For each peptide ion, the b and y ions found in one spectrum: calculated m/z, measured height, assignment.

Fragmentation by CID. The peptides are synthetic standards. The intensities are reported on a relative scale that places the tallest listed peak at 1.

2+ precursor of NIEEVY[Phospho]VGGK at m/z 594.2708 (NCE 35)
#1 204.13 -> I=0.010 <y2+>
#2 228.13 -> I=0.250 <b2+>
#3 261.16 -> I=0.060 <y3+>
#4 351.66 -> I=0.020 <y6++>
#5 357.18 -> I=0.180 <b3+>
#6 360.22 -> I=0.090 <y4+>
#7 480.71 -> I=0.090 <y8++>
#8 486.22 -> I=0.160 <b4+>
#9 537.25 -> I=0.130 <y9++>
#10 585.29 -> I=0.890 <b5+>
#11 603.25 -> I=0.280 <y5+>
#12 702.32 -> I=0.230 <y6+>
#13 828.32 -> I=0.060 <b6+>
#14 831.36 -> I=0.260 <y7+>
#15 927.39 -> I=0.060 <b7+>
#16 960.41 -> I=1.000 <y8+>
#17 984.41 -> I=0.030 <b8+>
#18 1041.43 -> I=0.050 <b9+>

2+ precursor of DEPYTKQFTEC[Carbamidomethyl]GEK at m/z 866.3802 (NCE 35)
#1 493.21 -> I=0.050 <y4+>
#2 606.24 -> I=0.030 <b5+>
#3 614.29 -> I=0.040 <y10++>
#4 622.25 -> I=0.030 <y5+>
#5 695.82 -> I=0.020 <y11++>
#6 723.30 -> I=0.060 <y6+>
#7 734.34 -> I=0.010 <b6+>
#8 744.35 -> I=1.000 <y12++>
#9 808.87 -> I=0.290 <y13++>
#10 870.37 -> I=0.030 <y7+>
#11 998.42 -> I=0.130 <y8+>
#12 1009.46 -> I=0.010 <b8+>
#13 1126.52 -> I=0.090 <y9+>
#14 1227.57 -> I=0.080 <y10+>
#15 1239.55 -> I=0.020 <b10+>
#16 1390.63 -> I=0.020 <y11+>
#17 1487.68 -> I=0.020 <y12+>
#18 1585.65 -> I=0.020 <b13+>

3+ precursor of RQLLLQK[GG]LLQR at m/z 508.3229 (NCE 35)
#1 175.12 -> I=0.250 <y1+>
#2 199.63 -> I=0.050 <b3++>
#3 256.17 -> I=0.060 <b4++>
#4 265.18 -> I=0.020 <y4++>
#5 285.17 -> I=0.070 <b2+>
#6 303.18 -> I=0.570 <y2+>
#7 312.71 -> I=0.120 <b5++>
#8 376.74 -> I=0.130 <b6++>
#9 386.25 -> I=0.440 <y5++>
#10 398.25 -> I=0.360 <b3+>
#11 416.26 -> I=0.890 <y3+>
#12 450.27 -> I=0.260 <y6++>
#13 497.81 -> I=0.410 <b7++>
#14 511.34 -> I=0.180 <b4+>
#15 529.35 -> I=1.000 <y4+>
#16 554.35 -> I=0.280 <b8++>
#17 563.36 -> I=0.030 <y8++>
#18 610.90 -> I=0.290 <b9++>
#19 619.90 -> I=0.070 <y9++>
#20 624.42 -> I=0.840 <b5+>
#21 674.92 -> I=0.480 <b10++>
#22 683.93 -> I=0.030 <y10++>
#23 752.48 -> I=0.720 <b6+>
#24 771.48 -> I=0.530 <y5+>
#25 899.54 -> I=0.120 <y6+>
#26 994.62 -> I=0.020 <b7+>
#27 1012.63 -> I=0.020 <y7+>

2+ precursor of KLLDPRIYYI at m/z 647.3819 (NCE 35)
#1 242.19 -> I=0.020 <b2+>
#2 295.17 -> I=0.020 <y2+>
#3 355.27 -> I=0.030 <b3+>
#4 470.30 -> I=0.500 <b4+>
#5 500.30 -> I=0.040 <b8++>
#6 581.83 -> I=0.180 <b9++>
#7 583.33 -> I=0.030 <y9++>
#8 824.47 -> I=1.000 <y6+>
#9 836.54 -> I=0.010 <b7+>
#10 939.49 -> I=0.050 <y7+>
#11 999.60 -> I=0.030 <b8+>
#12 1052.58 -> I=0.090 <y8+>
#13 1165.66 -> I=0.100 <y9+>

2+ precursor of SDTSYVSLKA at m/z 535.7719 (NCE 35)
#1 203.07 -> I=0.110 <b2+>
#2 218.15 -> I=0.150 <y2+>
#3 304.11 -> I=0.090 <b3+>
#4 331.23 -> I=0.070 <y3+>
#5 340.70 -> I=0.020 <y6++>
#6 391.15 -> I=0.070 <b4+>
#7 418.27 -> I=0.400 <y4+>
#8 434.74 -> I=0.180 <y8++>
#9 491.25 -> I=0.570 <b9++>
#10 492.26 -> I=0.110 <y9++>
#11 517.33 -> I=0.660 <y5+>
#12 554.21 -> I=0.160 <b5+>
#13 653.28 -> I=1.000 <b6+>
#14 680.40 -> I=0.260 <y6+>
#15 740.31 -> I=0.060 <b7+>
#16 767.43 -> I=0.220 <y7+>
#17 853.39 -> I=0.320 <b8+>
#18 868.48 -> I=0.400 <y8+>
#19 981.49 -> I=0.060 <b9+>
#20 983.50 -> I=0.020 <y9+>

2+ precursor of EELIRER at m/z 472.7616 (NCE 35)
#1 175.12 -> I=0.440 <y1+>
#2 259.09 -> I=0.100 <b2+>
#3 287.18 -> I=0.090 <y4++>
#4 304.16 -> I=0.150 <y2+>
#5 321.18 -> I=0.020 <b5++>
#6 343.72 -> I=1.000 <y5++>
#7 372.18 -> I=0.050 <b3+>
#8 385.71 -> I=0.020 <b6++>
#9 408.24 -> I=0.930 <y6++>
#10 460.26 -> I=0.120 <y3+>
#11 485.26 -> I=0.010 <b4+>
#12 573.35 -> I=0.060 <y4+>
#13 641.36 -> I=0.110 <b5+>
#14 686.43 -> I=0.040 <y5+>
#15 770.40 -> I=0.420 <b6+>

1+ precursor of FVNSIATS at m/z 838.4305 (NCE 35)
#1 247.14 -> I=0.025 <b2+>
#2 361.19 -> I=0.185 <b3+>
#3 391.22 -> I=0.025 <y4+>
#4 448.22 -> I=0.148 <b4+>
#5 478.25 -> I=0.062 <y5+>
#6 561.30 -> I=0.926 <b5+>
#7 592.29 -> I=0.123 <y6+>
#8 632.34 -> I=0.876 <b6+>
#9 733.39 -> I=1.000 <b7+>